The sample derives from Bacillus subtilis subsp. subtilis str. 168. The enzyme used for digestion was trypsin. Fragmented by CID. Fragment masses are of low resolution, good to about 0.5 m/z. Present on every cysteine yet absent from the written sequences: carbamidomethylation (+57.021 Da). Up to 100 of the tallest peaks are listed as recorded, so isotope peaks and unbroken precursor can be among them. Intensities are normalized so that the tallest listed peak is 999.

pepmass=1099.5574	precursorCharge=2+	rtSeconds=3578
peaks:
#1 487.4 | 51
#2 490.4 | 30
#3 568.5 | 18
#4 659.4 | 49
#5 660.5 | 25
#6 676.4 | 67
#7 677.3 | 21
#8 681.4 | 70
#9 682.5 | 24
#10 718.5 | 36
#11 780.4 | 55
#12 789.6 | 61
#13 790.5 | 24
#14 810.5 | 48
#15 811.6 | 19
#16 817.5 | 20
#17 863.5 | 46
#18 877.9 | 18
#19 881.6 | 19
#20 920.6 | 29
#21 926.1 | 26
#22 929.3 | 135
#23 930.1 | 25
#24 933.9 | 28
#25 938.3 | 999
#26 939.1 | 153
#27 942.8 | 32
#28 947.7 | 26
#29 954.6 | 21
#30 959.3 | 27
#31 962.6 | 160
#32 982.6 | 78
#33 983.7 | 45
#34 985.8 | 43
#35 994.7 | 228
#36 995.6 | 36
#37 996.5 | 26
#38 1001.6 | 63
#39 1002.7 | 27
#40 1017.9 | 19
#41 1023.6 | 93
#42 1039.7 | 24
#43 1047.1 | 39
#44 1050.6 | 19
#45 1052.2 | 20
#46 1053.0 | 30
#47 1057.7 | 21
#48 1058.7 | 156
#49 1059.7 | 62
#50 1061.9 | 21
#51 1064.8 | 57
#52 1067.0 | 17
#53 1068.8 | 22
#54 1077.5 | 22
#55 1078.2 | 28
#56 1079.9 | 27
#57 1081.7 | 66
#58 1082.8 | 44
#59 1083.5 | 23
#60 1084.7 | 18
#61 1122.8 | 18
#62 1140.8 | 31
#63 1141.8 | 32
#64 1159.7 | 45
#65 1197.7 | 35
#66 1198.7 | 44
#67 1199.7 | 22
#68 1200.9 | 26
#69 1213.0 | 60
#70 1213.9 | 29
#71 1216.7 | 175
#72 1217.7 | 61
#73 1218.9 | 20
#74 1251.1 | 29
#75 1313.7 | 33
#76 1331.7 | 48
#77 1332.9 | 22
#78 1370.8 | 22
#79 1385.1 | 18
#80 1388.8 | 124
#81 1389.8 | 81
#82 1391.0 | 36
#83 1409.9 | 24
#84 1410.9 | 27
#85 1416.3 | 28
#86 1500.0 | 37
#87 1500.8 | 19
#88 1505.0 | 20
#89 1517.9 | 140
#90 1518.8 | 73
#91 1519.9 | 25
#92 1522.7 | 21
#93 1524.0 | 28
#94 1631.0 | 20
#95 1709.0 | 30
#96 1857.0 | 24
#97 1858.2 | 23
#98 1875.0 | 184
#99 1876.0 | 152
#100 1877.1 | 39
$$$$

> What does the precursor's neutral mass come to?
2197.100 Da, calculated as (m/z − 1.00728) × 2.

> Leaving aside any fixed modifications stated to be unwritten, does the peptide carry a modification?
Negative.

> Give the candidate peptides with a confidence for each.
PIIPFIEGDGTGPDIWNAASK - 0.99

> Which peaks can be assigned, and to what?
| m/z | ion |
|---|---|
| 490.4 | y5 |
| 568.5 | b5 |
| 659.4 | y6-17 |
| 660.5 | y6-17 13C |
| 676.4 | y6 |
| 677.3 | y6 13C |
| 789.6 | y7 |
| 790.5 | y7 13C |
| 810.5 | b7 |
| 811.6 | b7 13C |
| 929.3 | y18-18^2 |
| 938.3 | y18^2 |
| 954.6 | a9 |
| 982.6 | b9 |
| 983.7 | b9 13C |
| 994.7 | y19^2 |
| 1001.6 | y9 |
| 1002.7 | y9 13C |
| 1039.7 | b10 |
| 1058.7 | y10 |
| 1059.7 | y10 13C |
| 1140.8 | b11 |
| 1141.8 | y11-18 |
| 1159.7 | y11 |
| 1197.7 | b12 |
| 1198.7 | y12-18 |
| 1216.7 | y12 |
| 1217.7 | y12 13C |
| 1313.7 | y13-18 |
| 1331.7 | y13 |
| 1332.9 | y13 13C |
| 1370.8 | y14-18 |
| 1388.8 | y14 |
| 1389.8 | y14 13C |
| 1409.9 | b14 |
| 1517.9 | y15 |
| 1518.8 | y15 13C |
| 1631.0 | y16 |
| 1709.0 | b16 |
| 1857.0 | y18-18 |
| 1858.2 | y18-18 13C |
| 1875.0 | y18 |

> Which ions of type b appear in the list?
b5, b7, b9, b10, b11, b12, b14 and b16.

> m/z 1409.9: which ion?
The identity of the m/z 1409.9 peak is b14: the first 14 residues (PIIPFIEGDGTGPD), charge 1+.

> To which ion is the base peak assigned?
Ion: y18^2. m/z: 938.3. Corresponds to the last 18 residues (PFIEGDGTGPDIWNAASK), charge 2+.